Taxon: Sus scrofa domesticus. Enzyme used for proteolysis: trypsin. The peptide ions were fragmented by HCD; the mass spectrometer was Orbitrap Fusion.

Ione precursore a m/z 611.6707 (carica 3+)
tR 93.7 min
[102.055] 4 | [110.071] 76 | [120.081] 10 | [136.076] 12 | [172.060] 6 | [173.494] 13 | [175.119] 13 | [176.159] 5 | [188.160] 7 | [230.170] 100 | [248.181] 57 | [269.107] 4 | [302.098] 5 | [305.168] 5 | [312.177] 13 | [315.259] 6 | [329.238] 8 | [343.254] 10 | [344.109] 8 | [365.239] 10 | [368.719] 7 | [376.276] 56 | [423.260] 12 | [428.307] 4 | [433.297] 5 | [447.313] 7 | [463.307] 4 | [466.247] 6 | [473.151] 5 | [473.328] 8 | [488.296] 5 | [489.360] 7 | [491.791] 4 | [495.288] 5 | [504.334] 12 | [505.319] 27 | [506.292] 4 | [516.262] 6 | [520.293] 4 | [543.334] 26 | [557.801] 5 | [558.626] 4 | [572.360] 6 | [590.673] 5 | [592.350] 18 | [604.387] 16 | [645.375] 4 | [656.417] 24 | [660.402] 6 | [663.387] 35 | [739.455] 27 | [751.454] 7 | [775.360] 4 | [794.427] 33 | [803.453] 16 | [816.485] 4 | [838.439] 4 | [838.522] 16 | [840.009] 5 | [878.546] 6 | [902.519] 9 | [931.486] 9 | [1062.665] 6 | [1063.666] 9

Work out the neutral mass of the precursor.
1831.990 Da, where the mass equals 3 times (m/z − 1.00728).

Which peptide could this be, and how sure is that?
(tmt)-VVDLM(ox)VHMASK(tmt)E (99%)

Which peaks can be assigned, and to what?
y(2) 505.32, y(3) 592.35, y(4) 663.39, y(5) 794.43, y(6) 931.49, y(6)++ 466.25, b(1) 329.24, b(2) 428.31, b(3) 543.33, b(4) 656.42, b(5) 803.45, b(6) 902.52, b(7)++ 520.29, y(2)-NH3 488.30, y(4)-H2O 645.38, b(5)-CH4SO 739.46, b(6)-CH4SO 838.52, imm(E) 102.06, imm(H) 110.07, whole tag 230.17

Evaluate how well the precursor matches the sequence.
The calculated m/z is 611.6720, so the error is -2.1 ppm.

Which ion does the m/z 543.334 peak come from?
Peak m/z 543.334 -> b(3): the first 3 residues (VVD), charge 1+.

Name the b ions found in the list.
b1, b2, b3, b4, b5, b6 and b7.

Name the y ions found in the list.
y2, y3, y4, y5 and y6.